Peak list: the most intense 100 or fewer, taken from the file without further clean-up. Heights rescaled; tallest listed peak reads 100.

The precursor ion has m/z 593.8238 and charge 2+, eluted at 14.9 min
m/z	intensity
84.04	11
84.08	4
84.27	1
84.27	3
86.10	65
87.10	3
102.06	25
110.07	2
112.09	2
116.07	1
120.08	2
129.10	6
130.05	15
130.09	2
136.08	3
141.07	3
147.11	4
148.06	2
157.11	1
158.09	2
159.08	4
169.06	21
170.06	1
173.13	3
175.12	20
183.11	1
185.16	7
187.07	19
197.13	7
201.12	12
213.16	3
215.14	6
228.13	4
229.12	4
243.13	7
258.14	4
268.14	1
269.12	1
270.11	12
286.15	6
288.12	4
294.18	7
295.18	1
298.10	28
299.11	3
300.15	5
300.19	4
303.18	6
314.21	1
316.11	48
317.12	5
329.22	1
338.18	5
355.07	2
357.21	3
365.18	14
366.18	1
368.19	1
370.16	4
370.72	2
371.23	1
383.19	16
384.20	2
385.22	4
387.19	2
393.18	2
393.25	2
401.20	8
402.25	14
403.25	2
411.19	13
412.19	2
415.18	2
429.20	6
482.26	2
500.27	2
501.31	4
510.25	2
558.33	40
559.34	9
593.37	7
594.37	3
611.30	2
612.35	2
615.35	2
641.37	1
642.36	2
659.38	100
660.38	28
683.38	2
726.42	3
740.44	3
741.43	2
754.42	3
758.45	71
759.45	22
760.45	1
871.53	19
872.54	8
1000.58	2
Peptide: EGEIVTGVVQR (near certain)
Mods: none | Chemical formula: C50H87N15O18 | Calculated monoisotopic mass: 1185.6354 Da | Intensity explained: 80% | Bond coverage: 9 of 10 | Protein: Transcription termination/antitermination protein NusA (nusA, A3DE47) | Neutral mass: 1185.633 Da | Order not shown by the fragments: E1-G2
Fragment assignments:
175.12 → y1
303.18 → y2
402.25 → y3
501.31 → y4
558.33 → y5
659.38 → y6
758.45 → y7
871.53 → y8
1000.58 → y9
187.07 → b2
316.11 → b3
429.20 → b4
157.11 → y1-H2O
158.09 → y1-NH3
286.15 → y2-NH3
385.22 → y3-NH3
641.37 → y6-H2O
642.36 → y6-NH3
740.44 → y7-H2O
741.43 → y7-NH3
370.72 → y7-H2O^2+
169.06 → b2-H2O
298.10 → b3-H2O
411.19 → b4-H2O
510.25 → b5-H2O
611.30 → b6-H2O
102.06 → a1
159.08 → a2
288.12 → a3
401.20 → a4
173.13 → int VT-CO
183.11 → int VT-H2O
185.16 → int IV-CO
201.12 → int VT
213.16 → int IV
215.14 → int EI-CO
228.13 → int VQ
243.13 → int EI
258.14 → int VTG
300.15 → int GEI
314.21 → int IVT
357.21 → int VTGV
371.23 → int IVTG
84.04 → imm. E-H2O
86.10 → imm. L/I
112.09 → imm. R-NH3
87.10 → imm. L/I isotope
170.06 → b2-H2O isotope
299.11 → b3-H2O isotope
317.12 → b3 isotope
403.25 → y3 isotope
412.19 → b4-H2O isotope
559.34 → y5 isotope
660.38 → y6 isotope
759.45 → y7 isotope
760.45 → y7 2nd isotope
872.54 → y8 isotope

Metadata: Conditions of this sample: organism: SEM1b microbial consortium (Ruminiclostridium thermocellum, Coprothermobacter proteolyticus, Methanothermobacter thermautotrophicus and others); material: cells from culture; medium: spruce cellulose medium; time: 18 h. Enzymatic digestion was performed using trypsin. MS2 spectra: HCD, acquired on Q Exactive.